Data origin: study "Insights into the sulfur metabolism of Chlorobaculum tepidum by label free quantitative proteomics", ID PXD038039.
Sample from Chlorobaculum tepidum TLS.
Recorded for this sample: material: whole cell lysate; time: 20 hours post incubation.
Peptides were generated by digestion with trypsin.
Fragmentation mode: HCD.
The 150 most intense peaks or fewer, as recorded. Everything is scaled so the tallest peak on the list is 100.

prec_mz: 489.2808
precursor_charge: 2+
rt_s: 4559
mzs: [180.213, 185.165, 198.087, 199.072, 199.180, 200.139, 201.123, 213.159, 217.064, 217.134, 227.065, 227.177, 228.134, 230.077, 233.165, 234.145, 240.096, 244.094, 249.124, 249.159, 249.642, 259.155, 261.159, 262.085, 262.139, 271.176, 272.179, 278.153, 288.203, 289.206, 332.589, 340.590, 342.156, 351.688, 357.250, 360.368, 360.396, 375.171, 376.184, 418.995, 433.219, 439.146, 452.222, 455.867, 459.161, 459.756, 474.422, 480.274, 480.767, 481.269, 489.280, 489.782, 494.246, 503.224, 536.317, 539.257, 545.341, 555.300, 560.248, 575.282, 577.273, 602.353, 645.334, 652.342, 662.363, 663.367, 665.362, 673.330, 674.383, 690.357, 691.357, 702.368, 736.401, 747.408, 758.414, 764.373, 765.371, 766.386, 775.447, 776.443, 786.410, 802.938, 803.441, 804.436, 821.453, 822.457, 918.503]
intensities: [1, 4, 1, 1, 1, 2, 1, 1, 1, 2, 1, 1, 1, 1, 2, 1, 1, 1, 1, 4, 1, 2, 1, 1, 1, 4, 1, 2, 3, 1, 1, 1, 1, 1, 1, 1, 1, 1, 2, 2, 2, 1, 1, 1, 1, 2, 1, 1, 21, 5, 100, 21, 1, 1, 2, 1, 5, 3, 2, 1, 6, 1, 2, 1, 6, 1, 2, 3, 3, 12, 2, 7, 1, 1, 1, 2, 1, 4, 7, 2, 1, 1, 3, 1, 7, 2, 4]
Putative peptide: RFESGIIR
Estimated confidence: 99%
Modified residues: none; Elemental formula: C43H72N14O12; Theoretical neutral mass: 976.5454 Da; Matched intensity: 70%; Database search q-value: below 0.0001; Residues whose order the peaks leave open: S4-G5
What each peak is:
199.180,II-28 internal
227.177,II internal
271.176,y2-17
272.179,y2-17 M+1
288.203,y2
433.219,b3
480.274,precursor-18(2+)
480.767,precursor-17(2+)
481.269,precursor-17(2+) M+1
489.280,precursor(2+)
489.782,precursor(2+) M+1
503.224,b4-17
545.341,y5
560.248,b5-17
577.273,b5
662.363,a6
663.367,a6 M+1
673.330,b6-17
674.383,y6
690.357,b6
691.357,b6 M+1
775.447,a7
776.443,a7 M+1
786.410,b7-17
803.441,b7
821.453,y7
822.457,y7 M+1
Probably mixed in: VLNISYNR, charge 2, m/z 489.77; its peaks: b2 213.159, y3 452.222, y4 539.257, y5 652.342, y6 766.386